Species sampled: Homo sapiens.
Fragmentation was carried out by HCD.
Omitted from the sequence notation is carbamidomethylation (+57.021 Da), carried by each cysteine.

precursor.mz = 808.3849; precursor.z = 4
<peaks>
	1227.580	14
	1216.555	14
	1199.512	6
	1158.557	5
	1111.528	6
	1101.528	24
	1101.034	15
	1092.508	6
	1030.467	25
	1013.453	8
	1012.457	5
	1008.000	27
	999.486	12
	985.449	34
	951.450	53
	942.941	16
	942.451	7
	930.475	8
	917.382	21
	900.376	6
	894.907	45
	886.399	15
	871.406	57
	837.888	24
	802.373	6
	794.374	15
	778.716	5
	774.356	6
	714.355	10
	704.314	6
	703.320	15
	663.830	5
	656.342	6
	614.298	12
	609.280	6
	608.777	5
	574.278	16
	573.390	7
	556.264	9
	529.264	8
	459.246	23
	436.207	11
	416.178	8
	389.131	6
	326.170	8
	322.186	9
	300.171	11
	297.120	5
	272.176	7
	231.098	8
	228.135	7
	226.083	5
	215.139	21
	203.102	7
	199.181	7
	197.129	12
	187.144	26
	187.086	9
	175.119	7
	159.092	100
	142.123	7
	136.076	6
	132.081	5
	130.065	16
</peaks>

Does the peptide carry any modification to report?
No reportable modification.

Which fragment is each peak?
- immonium W, 159.092
- y16++, 951.450
- y15++, 894.907
- y8, 985.449
- y17++, 1008.000
- a2, 187.144
- b10, 1030.467
- y14++, 837.888
- y18++ iso1, 1101.528
- b2, 215.139
- b9, 917.382
- y16-NH3++, 942.941
- y18++, 1101.034
- y15-NH3++, 886.399
- y13++, 794.374
- b11, 1216.555
- y10, 1227.580
- b2-H2O, 197.129
- y17-NH3++, 999.486
- y10++, 614.298
- internal LW, 300.171
- y12++, 714.355
- y4-NH3, 556.264
- b10-NH3, 1013.453
- internal TE, 231.098
- b5, 529.264
- internal TENA, 416.178
- b3-H2O, 326.170
- internal LW-CO, 272.176
- internal TE-CO, 203.102
- internal LN, 228.135
- y16-H2O++, 942.451
- internal SDAD, 389.131
- b11-NH3, 1199.512
- y18-NH3++, 1092.508
- b10-H2O, 1012.457
- y11++, 663.830

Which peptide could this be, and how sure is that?
ITENASDADLWLLNSCTVKNPAEDHFRN (confident, 99%)